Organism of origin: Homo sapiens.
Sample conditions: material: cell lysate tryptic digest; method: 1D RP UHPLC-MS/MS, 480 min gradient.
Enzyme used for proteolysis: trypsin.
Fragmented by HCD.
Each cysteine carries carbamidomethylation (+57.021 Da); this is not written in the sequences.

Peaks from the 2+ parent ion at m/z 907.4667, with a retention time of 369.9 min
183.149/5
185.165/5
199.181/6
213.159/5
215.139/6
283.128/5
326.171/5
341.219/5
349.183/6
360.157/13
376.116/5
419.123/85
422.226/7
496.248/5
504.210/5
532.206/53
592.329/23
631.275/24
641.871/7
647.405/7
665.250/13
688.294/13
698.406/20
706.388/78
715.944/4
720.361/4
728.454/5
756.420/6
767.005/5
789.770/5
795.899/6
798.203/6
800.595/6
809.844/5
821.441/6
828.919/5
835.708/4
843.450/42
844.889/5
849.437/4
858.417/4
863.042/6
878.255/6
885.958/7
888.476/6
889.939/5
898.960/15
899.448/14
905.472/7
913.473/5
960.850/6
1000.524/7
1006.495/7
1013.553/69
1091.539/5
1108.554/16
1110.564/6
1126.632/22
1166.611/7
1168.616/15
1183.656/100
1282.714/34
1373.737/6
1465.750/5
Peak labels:
* 349.183 = y3 +SSR
* 496.248 = y4 +F
* 706.388 = y6 +PL
* 843.450 = y7 +H
* 1013.553 = y9 +GL
* 1126.632 = y10 +L
* 1183.656 = y11 +G
* 592.329 = y11++
* 1282.714 = y12 +V
* 641.871 = y12++
* 698.406 = y13++ +L
* 821.441 = y15++ +MD
* 419.123 = b3 +[Carbamyl]-EMD
* 532.206 = b4 +L
* 631.275 = b5 +V
* 688.294 = b6 +G
* 858.417 = b8 +LG
* 1108.554 = b10 +LH
* 1465.750 = b13 +PLF
* 1166.611 = y11-NH3
* 504.210 = a4
* 898.960 = precursor-NH3++
* 185.165 = int LV-CO
* 213.159 = int LV
* 341.219 = int GLGL
* 360.157 = int MDL
Suggested sequence: [Carbamyl]-EMDLVGLGLHPLFSSR - near certain
Modified residues: carbamylation on the N-terminus
Theoretical neutral mass: 1812.9193 Da
Bonds covered: 11 of 15
Residues whose order the peaks leave open: M2-D3, P11-L12, S14-R16